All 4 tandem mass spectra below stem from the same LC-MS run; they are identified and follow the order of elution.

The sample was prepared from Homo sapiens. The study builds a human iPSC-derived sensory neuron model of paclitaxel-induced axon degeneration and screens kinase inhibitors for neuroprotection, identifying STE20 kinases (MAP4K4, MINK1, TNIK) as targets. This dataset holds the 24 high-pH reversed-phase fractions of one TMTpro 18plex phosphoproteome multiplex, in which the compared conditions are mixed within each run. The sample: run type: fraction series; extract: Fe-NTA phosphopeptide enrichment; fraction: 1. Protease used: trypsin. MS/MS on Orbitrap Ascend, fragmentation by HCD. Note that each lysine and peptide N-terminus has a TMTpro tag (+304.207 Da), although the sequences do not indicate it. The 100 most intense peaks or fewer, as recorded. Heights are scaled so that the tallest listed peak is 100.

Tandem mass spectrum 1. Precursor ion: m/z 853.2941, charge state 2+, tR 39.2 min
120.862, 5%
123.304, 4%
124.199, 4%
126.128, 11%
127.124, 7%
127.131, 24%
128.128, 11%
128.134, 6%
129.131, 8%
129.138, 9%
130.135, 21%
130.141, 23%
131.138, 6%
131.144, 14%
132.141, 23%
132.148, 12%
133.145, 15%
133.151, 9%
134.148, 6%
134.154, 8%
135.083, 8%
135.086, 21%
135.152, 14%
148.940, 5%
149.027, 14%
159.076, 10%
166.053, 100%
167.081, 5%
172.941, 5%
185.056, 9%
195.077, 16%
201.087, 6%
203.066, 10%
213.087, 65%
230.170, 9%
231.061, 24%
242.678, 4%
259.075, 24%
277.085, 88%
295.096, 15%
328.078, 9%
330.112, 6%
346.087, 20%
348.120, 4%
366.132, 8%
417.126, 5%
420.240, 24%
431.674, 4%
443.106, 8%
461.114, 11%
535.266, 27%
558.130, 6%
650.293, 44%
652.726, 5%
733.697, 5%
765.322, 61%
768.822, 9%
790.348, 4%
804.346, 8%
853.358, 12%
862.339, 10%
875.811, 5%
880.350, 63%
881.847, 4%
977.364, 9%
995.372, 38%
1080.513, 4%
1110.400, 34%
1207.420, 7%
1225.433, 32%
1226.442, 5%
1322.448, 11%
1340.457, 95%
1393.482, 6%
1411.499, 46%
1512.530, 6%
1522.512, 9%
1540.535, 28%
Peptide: DDDDDDDDDAEM[Oxidation]
Estimated confidence: near certain
Fragment ions:
- reporter ion, 126.128
- reporter ion, 127.124
- reporter ion, 127.131
- reporter ion, 128.128
- reporter ion, 128.134
- reporter ion, 129.131
- reporter ion, 129.138
- reporter ion, 130.135
- reporter ion, 130.141
- reporter ion, 131.138
- reporter ion, 131.144
- reporter ion, 132.141
- reporter ion, 132.148
- reporter ion, 133.145
- reporter ion, 133.151
- reporter ion, 134.148
- reporter ion, 134.154
- reporter ion, 135.152
- y_1, 166.053
- internal AE, 201.087
- internal DD-CO, 203.066
- internal DD, 231.061
- y_2-H2O, 277.085
- y_2, 295.096
- internal DDD, 346.087
- y_3-H2O, 348.120
- y_3, 366.132
- internal DDDA, 417.126
- b_1, 420.240
- internal DDDD, 461.114
- b_2, 535.266
- b_3, 650.293
- b_4, 765.322
- b_5-H2O, 862.339
- b_5, 880.350
- b_6-H2O, 977.364
- b_6, 995.372
- b_7, 1110.400
- b_8-H2O, 1207.420
- b_8, 1225.433
- b_8 isotope, 1226.442
- b_9-H2O, 1322.448
- b_9, 1340.457
- b_10-H2O, 1393.482
- b_10, 1411.499
- a_11, 1512.530
- b_11-H2O, 1522.512
- b_11, 1540.535

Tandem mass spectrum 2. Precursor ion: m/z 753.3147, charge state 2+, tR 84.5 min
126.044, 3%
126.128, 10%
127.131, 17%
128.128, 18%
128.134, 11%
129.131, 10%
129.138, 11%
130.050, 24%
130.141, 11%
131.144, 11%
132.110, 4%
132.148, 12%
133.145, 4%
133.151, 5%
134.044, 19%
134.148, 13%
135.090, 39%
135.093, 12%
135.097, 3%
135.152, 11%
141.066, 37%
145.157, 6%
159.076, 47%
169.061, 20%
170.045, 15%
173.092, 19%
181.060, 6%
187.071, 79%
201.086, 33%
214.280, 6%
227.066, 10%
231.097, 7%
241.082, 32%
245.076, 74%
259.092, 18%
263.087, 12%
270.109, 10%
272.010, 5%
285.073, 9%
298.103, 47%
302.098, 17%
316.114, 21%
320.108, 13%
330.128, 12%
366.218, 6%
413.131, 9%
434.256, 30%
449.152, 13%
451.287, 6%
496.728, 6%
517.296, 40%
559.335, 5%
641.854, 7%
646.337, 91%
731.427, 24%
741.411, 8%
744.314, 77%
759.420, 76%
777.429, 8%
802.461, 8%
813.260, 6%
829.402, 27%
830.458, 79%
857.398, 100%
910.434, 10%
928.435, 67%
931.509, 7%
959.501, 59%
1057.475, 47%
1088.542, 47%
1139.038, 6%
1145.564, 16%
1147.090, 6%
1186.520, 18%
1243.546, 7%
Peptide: ET[Phospho]ELAEEGED
Estimated confidence: near certain
Fragment ions:
- reporter ion, 126.128
- reporter ion, 127.131
- reporter ion, 128.128
- reporter ion, 128.134
- reporter ion, 129.131
- reporter ion, 129.138
- reporter ion, 130.141
- reporter ion, 131.144
- reporter ion, 132.148
- reporter ion, 133.145
- reporter ion, 133.151
- reporter ion, 134.148
- reporter ion, 135.152
- internal EG-CO, 159.076
- internal EG-H2O, 169.061
- internal AE-CO, 173.092
- internal EG, 187.071
- internal AE, 201.086
- internal EE-CO, 231.097
- internal EE-H2O, 241.082
- y_2-H2O, 245.076
- internal EE, 259.092
- y_2, 263.087
- internal EEG-H2O, 298.103
- y_3-H2O, 302.098
- internal EEG, 316.114
- y_3, 320.108
- internal AEE, 330.128
- b_1, 434.256
- y_4, 449.152
- b_2-H3PO4, 517.296
- b_3-H3PO4, 646.337
- b_3, 744.314
- b_4-H3PO4, 759.420
- a_4, 829.402
- b_5-H3PO4, 830.458
- b_4, 857.398
- b_5, 928.435
- b_6-H3PO4, 959.501
- b_6, 1057.475
- b_7-H3PO4, 1088.542
- b_8-H3PO4, 1145.564
- b_7, 1186.520
- b_8, 1243.546

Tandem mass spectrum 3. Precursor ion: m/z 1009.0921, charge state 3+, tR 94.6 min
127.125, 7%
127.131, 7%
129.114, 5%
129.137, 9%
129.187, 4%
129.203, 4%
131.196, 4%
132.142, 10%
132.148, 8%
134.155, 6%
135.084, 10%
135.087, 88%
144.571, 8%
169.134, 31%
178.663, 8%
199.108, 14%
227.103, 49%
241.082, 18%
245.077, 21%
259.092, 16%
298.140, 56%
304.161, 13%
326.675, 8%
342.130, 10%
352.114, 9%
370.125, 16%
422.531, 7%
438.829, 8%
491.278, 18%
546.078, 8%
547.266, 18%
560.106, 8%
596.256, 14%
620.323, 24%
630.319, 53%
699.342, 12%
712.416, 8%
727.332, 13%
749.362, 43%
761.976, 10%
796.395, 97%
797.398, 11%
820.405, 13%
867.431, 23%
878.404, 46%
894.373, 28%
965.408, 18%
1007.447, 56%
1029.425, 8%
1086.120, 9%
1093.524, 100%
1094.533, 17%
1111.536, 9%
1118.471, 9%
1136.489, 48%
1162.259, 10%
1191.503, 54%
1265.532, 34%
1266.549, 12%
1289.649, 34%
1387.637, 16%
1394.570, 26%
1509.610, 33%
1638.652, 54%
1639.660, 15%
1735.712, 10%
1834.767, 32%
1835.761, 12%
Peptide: GEEEEEEEEDEPVPEAPS[Phospho]PTQER
Estimated confidence: near certain
Fragment ions:
- reporter ion, 127.125
- reporter ion, 127.131
- Imm-R, 129.114
- reporter ion, 129.137
- reporter ion, 132.142
- reporter ion, 132.148
- reporter ion, 134.155
- internal PT, 199.108
- internal EP, 227.103
- internal EE-H2O, 241.082
- internal ED, 245.077
- internal EE, 259.092
- internal PEA, 298.140
- y_2, 304.161
- internal DEP, 342.130
- b_2, 491.278
- y_10-H3PO4²⁺, 547.266
- y_10²⁺, 596.256
- b_3, 620.323
- y_5, 630.319
- y_6-H3PO4, 699.342
- b_4, 749.362
- y_7-H3PO4, 796.395
- y_7-H3PO4 isotope, 797.398
- y_8-H3PO4, 867.431
- b_5, 878.404
- y_7, 894.373
- y_8, 965.408
- b_6, 1007.447
- y_10-H3PO4, 1093.524
- y_10-H3PO4 isotope, 1094.533
- b_7-H2O, 1118.471
- b_7, 1136.489
- y_10, 1191.503
- b_8, 1265.532
- y_12-H3PO4, 1289.649
- y_12, 1387.637
- b_9, 1394.570
- b_10, 1509.610
- b_11, 1638.652
- b_11 isotope, 1639.660
- b_12, 1735.712
- b_13, 1834.767
- b_13 isotope, 1835.761

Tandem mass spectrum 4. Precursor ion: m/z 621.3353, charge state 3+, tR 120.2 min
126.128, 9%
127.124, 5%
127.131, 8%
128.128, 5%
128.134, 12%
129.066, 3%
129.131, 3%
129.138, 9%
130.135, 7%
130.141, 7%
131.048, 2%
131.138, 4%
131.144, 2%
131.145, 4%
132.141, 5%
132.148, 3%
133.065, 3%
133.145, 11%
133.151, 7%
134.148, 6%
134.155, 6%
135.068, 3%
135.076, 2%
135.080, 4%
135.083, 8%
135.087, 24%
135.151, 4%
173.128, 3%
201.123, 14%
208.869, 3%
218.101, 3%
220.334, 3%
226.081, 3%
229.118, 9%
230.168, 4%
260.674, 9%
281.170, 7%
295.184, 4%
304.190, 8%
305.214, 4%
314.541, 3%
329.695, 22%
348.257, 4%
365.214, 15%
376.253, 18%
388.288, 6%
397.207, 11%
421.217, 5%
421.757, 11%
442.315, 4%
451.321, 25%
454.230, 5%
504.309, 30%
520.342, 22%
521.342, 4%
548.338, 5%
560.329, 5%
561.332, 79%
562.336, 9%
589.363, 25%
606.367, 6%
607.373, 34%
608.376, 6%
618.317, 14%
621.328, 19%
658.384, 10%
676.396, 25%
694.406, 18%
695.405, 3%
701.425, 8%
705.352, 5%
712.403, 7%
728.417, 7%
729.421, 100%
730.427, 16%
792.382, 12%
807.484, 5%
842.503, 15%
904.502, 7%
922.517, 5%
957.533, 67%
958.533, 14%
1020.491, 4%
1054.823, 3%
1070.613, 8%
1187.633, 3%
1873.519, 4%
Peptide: AQGPAIDLSSS[Phospho]K
Estimated confidence: near certain
Fragment ions:
- reporter ion, 126.128
- reporter ion, 127.124
- reporter ion, 127.131
- reporter ion, 128.128
- reporter ion, 128.134
- reporter ion, 129.131
- reporter ion, 129.138
- reporter ion, 130.135
- reporter ion, 130.141
- reporter ion, 131.138
- reporter ion, 131.144
- reporter ion, 131.145
- reporter ion, 132.141
- reporter ion, 132.148
- reporter ion, 133.145
- reporter ion, 133.151
- reporter ion, 134.148
- reporter ion, 134.155
- reporter ion, 135.151
- internal LS-CO, 173.128
- internal LS, 201.123
- internal ID, 229.118
- y_2-H3PO4²⁺, 260.674
- y_3-H3PO4²⁺, 304.190
- intact tag, 305.214
- a_1, 348.257
- b_1, 376.253
- internal PAID, 397.207
- y_1, 451.321
- b_2, 504.309
- y_2-H3PO4, 520.342
- y_2-H3PO4 isotope, 521.342
- b_3, 561.332
- b_3 isotope, 562.336
- y_3-H3PO4, 607.373
- y_3-H3PO4 isotope, 608.376
- y_2, 618.317
- b_4, 658.384
- y_4-H3PO4, 694.406
- y_4-H3PO4 isotope, 695.405
- a_5, 701.425
- y_3, 705.352
- b_5, 729.421
- b_5 isotope, 730.427
- y_4, 792.382
- y_5-H3PO4, 807.484
- b_6, 842.503
- y_6-H3PO4, 922.517
- b_7, 957.533
- b_7 isotope, 958.533
- y_6, 1020.491
- b_8, 1070.613